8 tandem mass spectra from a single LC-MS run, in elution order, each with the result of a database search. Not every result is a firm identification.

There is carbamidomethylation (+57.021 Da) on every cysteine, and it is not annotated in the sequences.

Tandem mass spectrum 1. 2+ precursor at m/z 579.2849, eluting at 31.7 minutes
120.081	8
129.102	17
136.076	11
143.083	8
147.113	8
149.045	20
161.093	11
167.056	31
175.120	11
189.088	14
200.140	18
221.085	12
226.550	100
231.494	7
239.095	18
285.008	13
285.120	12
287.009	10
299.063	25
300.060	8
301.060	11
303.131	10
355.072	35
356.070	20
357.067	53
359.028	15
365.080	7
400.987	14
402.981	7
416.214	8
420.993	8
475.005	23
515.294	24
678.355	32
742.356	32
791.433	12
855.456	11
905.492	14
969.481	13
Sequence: STNLYGM[+15.9949]SLR (fairly confident)
Calculated monoisotopic mass: 1156.5547 Da; Precursor mass error: +0.5 ppm; Protein: D-lactate dehydrogenase (cytochrome) (FOMPIDRAFT_129619, S8FJL4); Location: 347-356
Peaks accounted for:
120.081	8 = ?
129.102	17 = ?
136.076	11 = imm Y
143.083	8 = ?
147.113	8 = ?
149.045	20 = ?
161.093	11 = a2+
167.056	31 = ?
175.120	11 = y1+
189.088	14 = b2+
200.140	18 = ?
221.085	12 = ?
226.550	100 = ?
231.494	7 = ?
239.095	18 = ?
285.008	13 = ?
285.120	12 = b3-H2O+
287.009	10 = ?
299.063	25 = ?
300.060	8 = ?
301.060	11 = ?
303.131	10 = b3+
355.072	35 = ?
356.070	20 = ?
357.067	53 = ?
359.028	15 = ?
365.080	7 = ?
400.987	14 = ?
402.981	7 = ?
416.214	8 = b4+
420.993	8 = ?
475.005	23 = ?
515.294	24 = y5-CH4SO+
678.355	32 = y6-CH4SO+
742.356	32 = y6+
791.433	12 = ?
855.456	11 = y7+
905.492	14 = y8-CH4SO+
969.481	13 = y8+

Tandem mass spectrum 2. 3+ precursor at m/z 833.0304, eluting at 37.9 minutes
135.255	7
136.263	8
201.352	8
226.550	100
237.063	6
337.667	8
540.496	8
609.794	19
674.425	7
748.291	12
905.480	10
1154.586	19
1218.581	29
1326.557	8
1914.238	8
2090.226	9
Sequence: GGQM[+15.9949]ASEAVNCSAPDTGNM[+15.9949]EVLAR (tentative)
Peaks accounted for:
135.255	7 = ?
136.263	8 = ?
201.352	8 = ?
226.550	100 = ?
237.063	6 = ?
337.667	8 = ?
540.496	8 = ?
609.794	19 = y11++
674.425	7 = ?
748.291	12 = b8+
905.480	10 = ?
1154.586	19 = y11-CH4SO+
1218.581	29 = y11+
1326.557	8 = ?
1914.238	8 = ?
2090.226	9 = ?

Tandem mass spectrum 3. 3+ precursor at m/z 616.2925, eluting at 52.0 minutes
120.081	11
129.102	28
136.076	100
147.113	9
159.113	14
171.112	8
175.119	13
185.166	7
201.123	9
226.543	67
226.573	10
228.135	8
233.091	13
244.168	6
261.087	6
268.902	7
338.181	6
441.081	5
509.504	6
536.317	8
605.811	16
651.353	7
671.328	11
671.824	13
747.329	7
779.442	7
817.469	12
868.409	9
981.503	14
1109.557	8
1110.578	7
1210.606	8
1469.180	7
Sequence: YNDLMTQSDKDFITR (confident)
Calculated monoisotopic mass: 1845.8567 Da; Precursor mass error: -0.6 ppm
Peaks accounted for:
120.081	11 = imm F
129.102	28 = ?
136.076	100 = imm Y
147.113	9 = ?
159.113	14 = ?
171.112	8 = ?
175.119	13 = y1+
185.166	7 = ?
201.123	9 = ?
226.543	67 = ?
226.573	10 = ?
228.135	8 = ?
233.091	13 = ?
244.168	6 = ?
261.087	6 = b2-NH3+
268.902	7 = ?
338.181	6 = ?
441.081	5 = ?
509.504	6 = ?
536.317	8 = y4+
605.811	16 = y10++
651.353	7 = y5+
671.328	11 = y11++
671.824	13 = y11++ iso1
747.329	7 = ?
779.442	7 = y6+
817.469	12 = ?
868.409	9 = ?
981.503	14 = y8+
1109.557	8 = y9+
1110.578	7 = ?
1210.606	8 = y10+
1469.180	7 = ?

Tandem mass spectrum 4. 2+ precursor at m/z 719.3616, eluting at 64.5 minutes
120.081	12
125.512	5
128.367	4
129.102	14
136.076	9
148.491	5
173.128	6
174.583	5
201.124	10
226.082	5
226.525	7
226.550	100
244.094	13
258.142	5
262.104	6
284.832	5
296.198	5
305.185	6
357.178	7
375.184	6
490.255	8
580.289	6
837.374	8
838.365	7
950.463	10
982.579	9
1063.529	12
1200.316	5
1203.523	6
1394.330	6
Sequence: SSSILIDDSMIEK (fairly confident)
Calculated monoisotopic mass: 1436.7069 Da; Precursor mass error: +1.2 ppm; Protein: Proteasome subunit alpha type (FOMPIDRAFT_1025584, S8F268); Location: 55-67
Peaks accounted for:
120.081	12 = ?
125.512	5 = ?
128.367	4 = ?
129.102	14 = y1-H2O+
136.076	9 = ?
148.491	5 = ?
173.128	6 = ?
174.583	5 = ?
201.124	10 = ?
226.082	5 = ?
226.525	7 = ?
226.550	100 = ?
244.094	13 = b3-H2O+
258.142	5 = y2-H2O+
262.104	6 = b3+
284.832	5 = ?
296.198	5 = ?
305.185	6 = ?
357.178	7 = b4-H2O+
375.184	6 = b4+
490.255	8 = ?
580.289	6 = y10-NH3++
837.374	8 = y7+
838.365	7 = ?
950.463	10 = y8+
982.579	9 = ?
1063.529	12 = y9+
1200.316	5 = ?
1203.523	6 = ?
1394.330	6 = ?

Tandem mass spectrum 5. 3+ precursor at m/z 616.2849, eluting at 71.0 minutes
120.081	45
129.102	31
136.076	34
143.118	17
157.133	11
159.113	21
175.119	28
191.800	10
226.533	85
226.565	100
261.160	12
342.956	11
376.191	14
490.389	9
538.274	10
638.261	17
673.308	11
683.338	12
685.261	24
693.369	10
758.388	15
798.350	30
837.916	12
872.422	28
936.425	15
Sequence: CPPSDQLLNALM[+15.9949]DNSR (fairly confident)
Calculated monoisotopic mass: 1845.8349 Da; Precursor mass error: -1.1 ppm
Peaks accounted for:
120.081	45 = ?
129.102	31 = ?
136.076	34 = ?
143.118	17 = ?
157.133	11 = ?
159.113	21 = ?
175.119	28 = y1+
191.800	10 = ?
226.533	85 = ?
226.565	100 = ?
261.160	12 = ?
342.956	11 = ?
376.191	14 = y3+
490.389	9 = ?
538.274	10 = ?
638.261	17 = y5+
673.308	11 = ?
683.338	12 = ?
685.261	24 = b6+
693.369	10 = ?
758.388	15 = ?
798.350	30 = b7+
837.916	12 = ?
872.422	28 = y8-CH4SO+
936.425	15 = y8+

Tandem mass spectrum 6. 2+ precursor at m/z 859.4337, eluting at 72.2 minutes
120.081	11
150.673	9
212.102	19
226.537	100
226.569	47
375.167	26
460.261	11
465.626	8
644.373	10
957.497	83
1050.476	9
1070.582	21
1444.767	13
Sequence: MAAPNYLPTDQDILR (fairly confident)
Calculated monoisotopic mass: 1716.8505 Da; Precursor mass error: +1.4 ppm; Protein: Guanine nucleotide-binding protein subunit alpha (FOMPIDRAFT_1034807, S8FUA4); Location: 162-176
Peaks accounted for:
120.081	11 = ?
150.673	9 = ?
212.102	19 = ?
226.537	100 = ?
226.569	47 = ?
375.167	26 = internal PNY
460.261	11 = ?
465.626	8 = ?
644.373	10 = y5+
957.497	83 = y8+
1050.476	9 = ?
1070.582	21 = y9+
1444.767	13 = y12+

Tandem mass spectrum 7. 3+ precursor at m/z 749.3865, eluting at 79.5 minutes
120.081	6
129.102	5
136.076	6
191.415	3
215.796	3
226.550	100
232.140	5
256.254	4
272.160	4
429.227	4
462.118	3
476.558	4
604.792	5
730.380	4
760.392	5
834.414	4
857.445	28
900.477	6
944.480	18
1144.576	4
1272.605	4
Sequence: TGIIQMVSSNASLSPSQIAEGR (fairly confident)
Calculated monoisotopic mass: 2245.1372 Da; Precursor mass error: +0.2 ppm
Peaks accounted for:
120.081	6 = ?
129.102	5 = ?
136.076	6 = ?
191.415	3 = ?
215.796	3 = ?
226.550	100 = ?
232.140	5 = y2+
256.254	4 = ?
272.160	4 = b3+
429.227	4 = y8++
462.118	3 = ?
476.558	4 = ?
604.792	5 = ?
730.380	4 = ?
760.392	5 = y7+
834.414	4 = ?
857.445	28 = y8+
900.477	6 = ?
944.480	18 = y9+
1144.576	4 = ?
1272.605	4 = ?

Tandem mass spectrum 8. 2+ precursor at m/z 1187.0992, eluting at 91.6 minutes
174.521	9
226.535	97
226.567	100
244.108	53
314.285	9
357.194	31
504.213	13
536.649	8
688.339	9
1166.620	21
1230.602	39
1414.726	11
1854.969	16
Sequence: GWIVPNYELAPDM[+15.9949]QDVQILR (tentative)
Peaks accounted for:
174.521	9 = ?
226.535	97 = ?
226.567	100 = ?
244.108	53 = b2+
314.285	9 = ?
357.194	31 = b3+
504.213	13 = internal PNYE
536.649	8 = ?
688.339	9 = ?
1166.620	21 = y10-CH4SO+
1230.602	39 = y10+
1414.726	11 = y12+
1854.969	16 = ?

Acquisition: Sample source (organism): Fomitopsis pinicola. enzyme=trypsin. These spectra were measured on Orbitrap Exploris 480.